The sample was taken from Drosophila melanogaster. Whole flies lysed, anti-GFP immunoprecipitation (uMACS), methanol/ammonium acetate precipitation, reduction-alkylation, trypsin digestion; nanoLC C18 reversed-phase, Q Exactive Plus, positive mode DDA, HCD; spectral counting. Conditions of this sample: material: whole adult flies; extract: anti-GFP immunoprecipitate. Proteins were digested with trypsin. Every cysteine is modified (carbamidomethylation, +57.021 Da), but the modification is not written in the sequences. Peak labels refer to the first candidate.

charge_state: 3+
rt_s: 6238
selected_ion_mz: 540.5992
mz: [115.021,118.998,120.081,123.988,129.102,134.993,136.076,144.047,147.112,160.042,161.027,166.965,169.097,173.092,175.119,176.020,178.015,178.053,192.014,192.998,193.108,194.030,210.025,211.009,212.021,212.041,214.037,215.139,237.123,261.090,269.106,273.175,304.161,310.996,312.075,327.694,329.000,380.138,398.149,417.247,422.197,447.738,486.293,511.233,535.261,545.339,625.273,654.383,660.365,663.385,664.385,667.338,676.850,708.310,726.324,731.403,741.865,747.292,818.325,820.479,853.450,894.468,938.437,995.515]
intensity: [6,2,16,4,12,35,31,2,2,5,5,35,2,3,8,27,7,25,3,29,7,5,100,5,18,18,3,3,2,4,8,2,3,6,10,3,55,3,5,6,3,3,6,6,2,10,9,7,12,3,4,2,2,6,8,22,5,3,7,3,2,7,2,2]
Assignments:
mz,ion
175.119,y1
304.161,y2
417.247,y3
545.339,y4
273.175,y4++
660.365,y5
731.403,y6
894.468,y7
447.738,y7++
995.515,y8
741.865,y12++
269.106,b2
398.149,b3
511.233,b4
625.273,b5
726.324,b6
667.338,y11-H2O++
380.138,b3-H2O
708.310,b6-H2O
136.076,imm. Y
Best hit: HMELNTYADKIER 0.99
Chemical formula: C69H110N20O23S
Error: -1.0 ppm
Share of listed intensity explained: 24%
Backbone bonds with an ion: 12 of 12
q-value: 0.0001
Protein match: Probable isocitrate dehydrogenase [NAD] subunit alpha, mitochondrial (Idh3a, Q9VWH4)
Position in protein: 332-344
Species: Drosophila melanogaster